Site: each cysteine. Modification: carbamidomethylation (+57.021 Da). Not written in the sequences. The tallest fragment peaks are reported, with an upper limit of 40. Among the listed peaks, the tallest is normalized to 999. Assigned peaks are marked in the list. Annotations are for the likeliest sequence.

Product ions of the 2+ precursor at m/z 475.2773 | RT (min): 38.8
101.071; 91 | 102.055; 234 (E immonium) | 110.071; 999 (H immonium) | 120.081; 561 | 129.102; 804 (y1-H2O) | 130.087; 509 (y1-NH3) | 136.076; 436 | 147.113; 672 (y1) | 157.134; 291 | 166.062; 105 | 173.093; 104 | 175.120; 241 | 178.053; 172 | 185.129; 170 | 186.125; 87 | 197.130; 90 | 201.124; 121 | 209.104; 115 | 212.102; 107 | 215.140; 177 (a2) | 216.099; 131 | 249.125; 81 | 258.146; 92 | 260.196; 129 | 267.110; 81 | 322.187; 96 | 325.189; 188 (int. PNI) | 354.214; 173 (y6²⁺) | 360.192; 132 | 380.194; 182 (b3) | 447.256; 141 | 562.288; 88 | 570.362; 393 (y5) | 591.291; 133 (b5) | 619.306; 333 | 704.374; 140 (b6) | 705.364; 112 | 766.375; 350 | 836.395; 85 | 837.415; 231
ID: LEHPNIVK (almost certain)
Formula: C43H72N12O12 | Calculated mass: 948.5393 Da | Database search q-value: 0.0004 | From protein: Nuclear receptor-binding protein homolog (A0A8R2LY31) | Protein positions: 96-103 | Protein's organism: Bombyx mori | Stretches of unproven order: L1-E2, P4-N5

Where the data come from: The sample analysed here came from Bombyx mori. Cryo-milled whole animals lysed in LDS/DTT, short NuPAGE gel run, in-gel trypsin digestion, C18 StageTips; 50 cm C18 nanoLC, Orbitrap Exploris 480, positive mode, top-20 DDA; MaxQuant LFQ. Recorded for this sample: material: whole animal; time: egg, freshly laid (white); stage: egg. The peptides come from proteins digested with trypsin. Setup: Orbitrap Exploris 480, HCD.